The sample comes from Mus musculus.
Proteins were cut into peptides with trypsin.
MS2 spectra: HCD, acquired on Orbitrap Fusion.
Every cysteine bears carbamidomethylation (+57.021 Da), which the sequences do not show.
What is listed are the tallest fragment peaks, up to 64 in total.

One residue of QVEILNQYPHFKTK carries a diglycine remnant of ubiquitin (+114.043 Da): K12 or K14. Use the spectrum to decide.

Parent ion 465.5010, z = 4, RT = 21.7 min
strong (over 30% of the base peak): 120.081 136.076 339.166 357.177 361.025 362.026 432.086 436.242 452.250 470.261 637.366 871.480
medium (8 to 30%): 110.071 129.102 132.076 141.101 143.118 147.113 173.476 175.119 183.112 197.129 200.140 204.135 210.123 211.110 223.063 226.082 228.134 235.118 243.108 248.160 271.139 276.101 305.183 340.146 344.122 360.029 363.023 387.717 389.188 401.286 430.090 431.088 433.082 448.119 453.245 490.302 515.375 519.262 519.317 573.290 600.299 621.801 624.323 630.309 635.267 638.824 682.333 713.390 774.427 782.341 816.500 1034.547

The ion evidence from y1 at 147.113 and y2 at 248.160 matches a modified K12 and not a modification on K14. The modification sits at K12, so the peptide is QVEILNQYPHFK(+114.04)TK.

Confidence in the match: 99%
Identified fragments: 110.071 (imm. H); 120.081 (imm. F); 129.102 (y1-H2O); 136.076 (imm. Y); 147.113 (y1); 200.140 (a2); 210.123 (b2-H2O); 211.110 (b2-NH3); 228.134 (b2); 235.118 (int(PH)); 243.108 (int(NQ)); 248.160 (y2); 339.166 (b3-H2O); 340.146 (b3-NH3); 357.177 (b3); 387.717 (y5²⁺); 436.242 (y6²⁺); 452.250 (b4-H2O); 470.261 (b4); 490.302 (y3); 573.290 (y8-NH3²⁺); 624.323 (int(PHFK(+114.04))); 630.309 (y9-NH3²⁺); 637.366 (y4); 638.824 (y9²⁺); 774.427 (y5); 871.480 (y6); 1034.547 (y7)